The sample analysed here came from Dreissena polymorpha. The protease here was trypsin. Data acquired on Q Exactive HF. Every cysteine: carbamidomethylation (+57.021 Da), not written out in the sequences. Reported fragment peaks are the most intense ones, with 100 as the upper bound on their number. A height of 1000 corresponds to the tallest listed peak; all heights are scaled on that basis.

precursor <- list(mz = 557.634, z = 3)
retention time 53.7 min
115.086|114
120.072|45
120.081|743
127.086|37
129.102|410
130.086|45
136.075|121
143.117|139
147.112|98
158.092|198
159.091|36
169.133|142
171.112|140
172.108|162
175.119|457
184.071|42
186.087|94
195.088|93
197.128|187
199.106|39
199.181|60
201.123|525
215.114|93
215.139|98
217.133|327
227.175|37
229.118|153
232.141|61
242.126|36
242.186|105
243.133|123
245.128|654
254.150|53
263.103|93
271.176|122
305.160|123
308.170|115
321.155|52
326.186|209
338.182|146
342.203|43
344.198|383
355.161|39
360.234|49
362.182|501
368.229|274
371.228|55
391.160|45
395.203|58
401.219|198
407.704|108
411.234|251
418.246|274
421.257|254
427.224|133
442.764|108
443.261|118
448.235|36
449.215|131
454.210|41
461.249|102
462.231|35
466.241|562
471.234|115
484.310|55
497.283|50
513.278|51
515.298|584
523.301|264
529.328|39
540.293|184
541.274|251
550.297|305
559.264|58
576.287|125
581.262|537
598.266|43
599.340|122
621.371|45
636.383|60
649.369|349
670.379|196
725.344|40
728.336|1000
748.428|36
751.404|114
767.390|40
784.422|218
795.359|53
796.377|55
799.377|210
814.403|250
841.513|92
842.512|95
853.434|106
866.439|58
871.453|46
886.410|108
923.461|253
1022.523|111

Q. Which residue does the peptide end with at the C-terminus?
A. It is lysine (K).

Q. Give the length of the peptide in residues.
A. It has 15 residues.

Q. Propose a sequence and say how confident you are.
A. HGIIEVVGDDIYGRK
How sure: 99%

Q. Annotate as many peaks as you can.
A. 147.112 y1 +K | 360.234 y3 +GR | 523.301 y4 +Y | 636.383 y5 +I | 751.404 y6 +D | 866.439 y7 +D | 923.461 y8 +G | 462.231 y8^2 | 1022.523 y9 +V | 195.088 b2 +HG | 308.170 b3 +I | 421.257 b4 +I | 550.297 b5 +E | 649.369 b6 +V | 748.428 b7 +V | 129.102 y1-H2O | 130.086 y1-NH3 | 172.108 y3-NH3^2 | 621.371 a6 | 136.075 imm(Y)
Probable co-eluting peptide: KLEIDANSAFDQYR (3+, m/z 557.28): 175.119 y1 | 242.186 b2 | 338.182 y2 | 371.228 b3 | 466.241 y3 | 484.310 b4 | 599.340 b5 | 670.379 b6 | 728.336 y5 | 784.422 b7 | 799.377 y6 | 871.453 b8 | 886.410 y7